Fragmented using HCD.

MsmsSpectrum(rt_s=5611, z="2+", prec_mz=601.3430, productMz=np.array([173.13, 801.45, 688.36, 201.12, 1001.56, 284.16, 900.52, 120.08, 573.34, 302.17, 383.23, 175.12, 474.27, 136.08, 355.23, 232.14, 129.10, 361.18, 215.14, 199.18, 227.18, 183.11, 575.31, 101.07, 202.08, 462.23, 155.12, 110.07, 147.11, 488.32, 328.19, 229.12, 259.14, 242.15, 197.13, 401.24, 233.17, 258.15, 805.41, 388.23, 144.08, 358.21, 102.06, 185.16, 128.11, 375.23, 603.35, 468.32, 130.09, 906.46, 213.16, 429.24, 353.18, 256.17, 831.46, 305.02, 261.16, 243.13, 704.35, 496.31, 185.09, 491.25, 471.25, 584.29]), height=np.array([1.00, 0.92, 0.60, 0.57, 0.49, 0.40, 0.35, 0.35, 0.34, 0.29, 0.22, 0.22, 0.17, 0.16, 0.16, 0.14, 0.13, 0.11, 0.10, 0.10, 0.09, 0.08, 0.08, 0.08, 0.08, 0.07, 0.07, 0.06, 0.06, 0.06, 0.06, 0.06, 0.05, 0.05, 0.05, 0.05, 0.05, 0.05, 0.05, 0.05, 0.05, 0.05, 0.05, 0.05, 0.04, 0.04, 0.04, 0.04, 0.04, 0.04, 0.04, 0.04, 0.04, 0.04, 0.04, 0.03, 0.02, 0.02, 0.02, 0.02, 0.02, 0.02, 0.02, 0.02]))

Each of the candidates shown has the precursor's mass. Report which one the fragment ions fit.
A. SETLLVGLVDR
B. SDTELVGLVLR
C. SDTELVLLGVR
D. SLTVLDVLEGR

Choice D (SLTVLDVLEGR).

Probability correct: 99%
Identified fragments:
| m/z | ion |
|---|---|
| 102.06 | immonium E |
| 173.13 | a2 |
| 175.12 | y1 |
| 183.11 | b2-H2O |
| 185.16 | int VL-CO |
| 197.13 | int LT-H2O |
| 201.12 | b2 |
| 213.16 | int VL |
| 215.14 | int LT |
| 229.12 | int LD |
| 232.14 | y2 |
| 243.13 | int LE |
| 284.16 | b3-H2O |
| 302.17 | b3 |
| 328.19 | int VLD |
| 361.18 | y3 |
| 383.23 | b4-H2O |
| 401.24 | b4 |
| 429.24 | int TVLD |
| 474.27 | y4 |
| 496.31 | b5-H2O |
| 573.34 | y5 |
| 688.36 | y6 |
| 801.45 | y7 |
| 900.52 | y8 |
| 1001.56 | y9 |